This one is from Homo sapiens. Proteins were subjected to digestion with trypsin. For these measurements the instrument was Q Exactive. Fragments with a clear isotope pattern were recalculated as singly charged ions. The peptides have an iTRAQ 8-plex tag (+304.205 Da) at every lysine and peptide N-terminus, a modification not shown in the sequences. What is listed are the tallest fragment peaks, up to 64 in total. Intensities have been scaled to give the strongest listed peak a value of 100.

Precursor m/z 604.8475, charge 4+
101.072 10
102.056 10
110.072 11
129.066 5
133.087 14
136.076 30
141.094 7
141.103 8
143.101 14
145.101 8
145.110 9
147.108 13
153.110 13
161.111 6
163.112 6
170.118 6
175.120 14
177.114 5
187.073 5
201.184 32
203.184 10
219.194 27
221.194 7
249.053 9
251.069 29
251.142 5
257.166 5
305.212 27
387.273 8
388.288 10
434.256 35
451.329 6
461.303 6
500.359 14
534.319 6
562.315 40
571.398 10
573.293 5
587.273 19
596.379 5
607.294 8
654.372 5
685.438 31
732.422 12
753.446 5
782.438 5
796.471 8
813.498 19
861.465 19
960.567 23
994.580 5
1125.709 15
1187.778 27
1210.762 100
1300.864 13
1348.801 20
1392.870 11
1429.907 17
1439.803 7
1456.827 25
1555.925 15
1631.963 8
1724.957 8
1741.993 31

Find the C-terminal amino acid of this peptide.
Arginine [R].

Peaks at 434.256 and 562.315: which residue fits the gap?
They sit 128.059 apart, and that matches glutamine (Q) (residue mass 128.059).

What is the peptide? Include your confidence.
EQLGEYKFQNALLVR
Probability correct: 0.99

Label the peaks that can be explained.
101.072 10 imm Q
102.056 10 imm E
110.072 11 ?
129.066 5 ?
133.087 14 ?
136.076 30 imm Y
141.094 7 ?
141.103 8 ?
143.101 14 ?
145.101 8 ?
145.110 9 ?
147.108 13 ?
153.110 13 ?
161.111 6 ?
163.112 6 ?
170.118 6 ?
175.120 14 y1
177.114 5 ?
187.073 5 ?
201.184 32 ?
203.184 10 ?
219.194 27 ?
221.194 7 ?
249.053 9 ?
251.069 29 ?
251.142 5 ?
257.166 5 ?
305.212 27 tag ion
387.273 8 y3
388.288 10 ?
434.256 35 b1
451.329 6 ?
461.303 6 ?
500.359 14 y4
534.319 6 a2
562.315 40 b2
571.398 10 y5
573.293 5 ?
587.273 19 ?
596.379 5 ?
607.294 8 ?
654.372 5 ?
685.438 31 y6
732.422 12 b4
753.446 5 ?
782.438 5 internal-GEYK
796.471 8 y7-NH3
813.498 19 y7
861.465 19 b5
960.567 23 y8
994.580 5 ?
1125.709 15 ?
1187.778 27 ?
1210.762 100 ?
1300.864 13 ?
1348.801 20 ?
1392.870 11 y9
1429.907 17 ?
1439.803 7 b7-NH3
1456.827 25 b7
1555.925 15 y10
1631.963 8 ?
1724.957 8 y12-NH3
1741.993 31 y12

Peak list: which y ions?
y1, y3, y4, y5, y6, y7, y8, y9, y10 and y12.

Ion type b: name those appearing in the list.
b1, b2, b4, b5 and b7.

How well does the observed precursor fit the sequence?
Computed m/z 604.8507, giving -5.2 ppm error.

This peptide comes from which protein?
Albumin (ALB, P02768), residues 420 to 434.